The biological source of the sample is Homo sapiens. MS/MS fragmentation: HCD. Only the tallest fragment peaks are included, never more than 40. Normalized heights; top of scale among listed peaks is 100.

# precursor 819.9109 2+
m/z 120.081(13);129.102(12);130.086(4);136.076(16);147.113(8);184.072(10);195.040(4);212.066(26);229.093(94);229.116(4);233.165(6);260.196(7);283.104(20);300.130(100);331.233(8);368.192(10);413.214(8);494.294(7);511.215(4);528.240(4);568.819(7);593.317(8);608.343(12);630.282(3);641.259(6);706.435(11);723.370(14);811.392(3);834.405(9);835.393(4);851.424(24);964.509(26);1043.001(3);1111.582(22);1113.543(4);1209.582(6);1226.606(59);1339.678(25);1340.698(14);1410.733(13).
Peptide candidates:
1) NNAIDFIQDNYALK - high, 99%
Modifications: none; Formula: C73H111N19O24; Calculated monoisotopic mass: 1637.8049 Da; Explained intensity: 86%; Backbone bonds with an ion: 12 of 13; From protein: Multimerin-1 (MMRN1, Q13201); Location: 736-749; Measured neutral mass: 1637.807 Da; Order not shown by the fragments: none
Interpreted peaks:
- F immonium, 120.081
- y1-H2O, 129.102
- y1-NH3, 130.086
- Y immonium, 136.076
- y1, 147.113
- b2-NH3, 212.066
- b2, 229.093
- internal-ID, 229.116
- y2, 260.196
- b3-NH3, 283.104
- b3, 300.130
- y3, 331.233
- b4, 413.214
- y4, 494.294
- b5-NH3, 511.215
- b5, 528.240
- y5, 608.343
- y6, 723.370
- prec-NH3²⁺, 811.392
- y7-NH3, 834.405
- y7, 851.424
- y8, 964.509
- y9, 1111.582
- y10-NH3, 1209.582
- y10, 1226.606
- y11, 1339.678
- y12, 1410.733